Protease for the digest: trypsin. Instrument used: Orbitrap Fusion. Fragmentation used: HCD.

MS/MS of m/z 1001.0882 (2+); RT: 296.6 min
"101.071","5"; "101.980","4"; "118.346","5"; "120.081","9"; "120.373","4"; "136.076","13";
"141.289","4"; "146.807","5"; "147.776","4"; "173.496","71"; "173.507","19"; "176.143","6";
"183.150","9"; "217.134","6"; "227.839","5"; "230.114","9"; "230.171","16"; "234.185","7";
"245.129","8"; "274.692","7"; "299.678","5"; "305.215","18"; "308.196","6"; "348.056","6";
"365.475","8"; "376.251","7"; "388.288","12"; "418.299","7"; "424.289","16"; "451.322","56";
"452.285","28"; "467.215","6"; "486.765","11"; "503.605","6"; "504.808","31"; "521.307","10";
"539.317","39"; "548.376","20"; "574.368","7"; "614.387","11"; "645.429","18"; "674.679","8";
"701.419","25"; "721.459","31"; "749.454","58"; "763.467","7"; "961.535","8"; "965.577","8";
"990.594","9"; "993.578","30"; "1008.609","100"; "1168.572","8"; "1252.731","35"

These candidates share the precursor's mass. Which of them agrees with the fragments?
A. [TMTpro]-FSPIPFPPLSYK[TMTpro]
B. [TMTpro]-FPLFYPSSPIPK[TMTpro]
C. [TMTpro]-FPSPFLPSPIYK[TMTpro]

A: [TMTpro]-FSPIPFPPLSYK[TMTpro]. Matching the b and y ions to the spectrum gives 10 for A, 3 for B and 6 for C.

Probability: 0.99
Assigned peaks: y6+ 1008.609, b4+ 749.454, y1+ 451.322, b2+ 539.317, y8+ 1252.731, y6++ 504.808, a4+ 721.459, b6+ 993.578, b1+ 452.285, y3+ 701.419, intact tag 305.215, a1+ 424.289, Imm-Y 136.076, y2+ 614.387, b2-H2O+ 521.307, y6-H2O+ 990.594, Imm-F 120.081, a6+ 965.577, int PF 245.129, int PIP 308.196, int PF-CO 217.134